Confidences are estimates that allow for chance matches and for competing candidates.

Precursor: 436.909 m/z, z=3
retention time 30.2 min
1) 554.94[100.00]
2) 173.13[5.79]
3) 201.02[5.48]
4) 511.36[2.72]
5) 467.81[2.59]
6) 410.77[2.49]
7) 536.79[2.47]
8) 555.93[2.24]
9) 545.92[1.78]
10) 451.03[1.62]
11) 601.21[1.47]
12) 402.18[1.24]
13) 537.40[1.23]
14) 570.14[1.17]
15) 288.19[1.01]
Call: TVSSPNQH[+57.0215]LLR [0.35]
Precursor neutral mass: 1307.705 Da
Peak annotations:
173.13 a2
201.02 b2
467.81 y7++
554.94 y9++

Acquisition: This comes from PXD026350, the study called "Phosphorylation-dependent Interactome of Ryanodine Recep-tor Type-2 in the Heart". Sample: Mus musculus. The study maps proteins that bind the cardiac ryanodine receptor RyR2 in mouse ventricles and asks how phosphorylation at serine 2814 changes these interactions. Wild-type ventricular lysates were pulled down with anti-RyR2 antibody, IgG isotype control or beads only. Parallel anti-RyR2 pull-downs were done from wild-type, S2814A (non-phosphorylatable) and S2814D (phosphomimetic) knock-in mice. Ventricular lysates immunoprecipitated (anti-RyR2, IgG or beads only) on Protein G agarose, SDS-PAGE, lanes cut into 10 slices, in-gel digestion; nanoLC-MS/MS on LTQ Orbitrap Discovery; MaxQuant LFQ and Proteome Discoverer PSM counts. The sample: material: heart ventricle lysate. Proteolytic enzyme: trypsin. How were the spectra acquired? On LTQ Orbitrap Discovery, using CID. MS2 resolution: low (0.5 m/z tolerance).